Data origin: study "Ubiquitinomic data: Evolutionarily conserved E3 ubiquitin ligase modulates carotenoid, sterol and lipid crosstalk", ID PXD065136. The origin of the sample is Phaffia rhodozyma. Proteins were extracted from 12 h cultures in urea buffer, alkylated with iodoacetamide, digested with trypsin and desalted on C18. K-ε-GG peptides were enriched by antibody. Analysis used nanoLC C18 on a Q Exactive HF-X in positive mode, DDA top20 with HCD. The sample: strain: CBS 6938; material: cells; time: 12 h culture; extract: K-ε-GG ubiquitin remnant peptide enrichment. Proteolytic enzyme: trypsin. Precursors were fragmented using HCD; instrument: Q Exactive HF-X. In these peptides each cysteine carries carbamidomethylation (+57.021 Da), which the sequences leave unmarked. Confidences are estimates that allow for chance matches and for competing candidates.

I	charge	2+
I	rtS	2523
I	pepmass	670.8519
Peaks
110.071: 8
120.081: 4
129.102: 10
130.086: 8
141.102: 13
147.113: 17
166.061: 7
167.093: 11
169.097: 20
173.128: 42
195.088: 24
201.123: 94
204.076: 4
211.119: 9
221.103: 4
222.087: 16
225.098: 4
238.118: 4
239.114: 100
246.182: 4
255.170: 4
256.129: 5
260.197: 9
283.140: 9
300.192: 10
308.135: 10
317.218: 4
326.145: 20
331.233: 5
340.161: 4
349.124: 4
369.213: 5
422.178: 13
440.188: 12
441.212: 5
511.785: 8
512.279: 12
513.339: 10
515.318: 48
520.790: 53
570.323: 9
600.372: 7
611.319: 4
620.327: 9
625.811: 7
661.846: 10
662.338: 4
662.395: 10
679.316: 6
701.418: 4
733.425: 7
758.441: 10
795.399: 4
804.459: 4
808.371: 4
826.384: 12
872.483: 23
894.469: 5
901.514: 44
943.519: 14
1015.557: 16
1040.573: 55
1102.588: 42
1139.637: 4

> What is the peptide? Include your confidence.
  THSNPAAFPSALK, 99%

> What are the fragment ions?
147.113 = y1 +K, 260.197 = y2 +L, 331.233 = y3 +A, 515.318 = y5 +PS, 733.425 = y7 +AF, 804.459 = y8 +A, 901.514 = y9 +P, 1015.557 = y10 +N, 1102.588 = y11 +S, 620.327 = y12^2 +H, 239.114 = b2 +TH, 326.145 = b3 +S, 440.188 = b4 +N, 679.316 = b7 +PAA, 340.161 = b7^2, 826.384 = b8 +F, 129.102 = y1-H2O, 130.086 = y1-NH3, 611.319 = y12-H2O^2, 221.103 = b2-H2O, 308.135 = b3-H2O, 422.178 = b4-H2O, 808.371 = b8-H2O, 211.119 = a2, 661.846 = precursor-H2O^2, 662.338 = precursor-NH3^2, 141.102 = internal PA-CO, 169.097 = internal PA, 225.098 = internal HS, 238.118 = internal PSA-H2O, 256.129 = internal PSA, 283.140 = internal NPA, 369.213 = internal PSAL, 110.071 = immonium H, 120.081 = immonium F
Probably co-isolated: TVVPANGTSPVAVK (2+, m/z 670.38): 201.123 = b2, 246.182 = y2, 300.192 = b3, 317.218 = y3, 513.339 = y5, 600.372 = y6, 701.418 = y7, 758.441 = y8, 872.483 = y9, 943.519 = y10, 1040.573 = y11, 1139.637 = y12